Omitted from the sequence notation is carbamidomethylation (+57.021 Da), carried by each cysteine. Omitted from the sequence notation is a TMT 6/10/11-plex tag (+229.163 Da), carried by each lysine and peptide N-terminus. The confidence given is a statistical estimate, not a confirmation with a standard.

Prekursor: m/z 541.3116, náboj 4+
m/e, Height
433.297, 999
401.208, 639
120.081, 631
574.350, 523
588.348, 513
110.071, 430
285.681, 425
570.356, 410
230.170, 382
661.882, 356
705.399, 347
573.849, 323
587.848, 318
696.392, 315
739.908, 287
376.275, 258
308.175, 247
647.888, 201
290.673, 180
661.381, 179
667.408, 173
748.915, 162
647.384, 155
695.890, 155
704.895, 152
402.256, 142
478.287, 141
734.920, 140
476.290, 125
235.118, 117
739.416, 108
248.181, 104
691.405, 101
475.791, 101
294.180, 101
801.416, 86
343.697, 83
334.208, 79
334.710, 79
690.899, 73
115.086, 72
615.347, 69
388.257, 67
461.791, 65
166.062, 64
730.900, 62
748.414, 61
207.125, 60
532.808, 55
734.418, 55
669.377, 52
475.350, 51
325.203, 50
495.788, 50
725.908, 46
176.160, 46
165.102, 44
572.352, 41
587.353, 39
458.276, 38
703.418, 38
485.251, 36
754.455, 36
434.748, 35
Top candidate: SKEFQ(-17.03)LFSSPHGK
Probability: 0.70
Fragment annotation: y1 (376.275); y2 (433.297); y3 (570.356); y3²⁺ (285.681); y4 (667.408); y4²⁺ (334.208); b3²⁺ (402.256); b4²⁺ (475.791); b6²⁺ (587.848); b7²⁺ (661.381); b8²⁺ (704.895); b9²⁺ (748.414); b8-H2O²⁺ (695.890); internal-PH-CO (207.125); internal-PH (235.118); Imm-H (110.071); Imm-F (120.081); cleaved tag (230.170)

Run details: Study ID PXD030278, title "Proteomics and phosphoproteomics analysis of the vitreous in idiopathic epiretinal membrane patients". Material from Homo sapiens was analysed. Experimental condition: material: vitreous humor. Digest: trypsin. Tandem mass spectra were obtained on Orbitrap Exploris 480 by means of HCD fragmentation.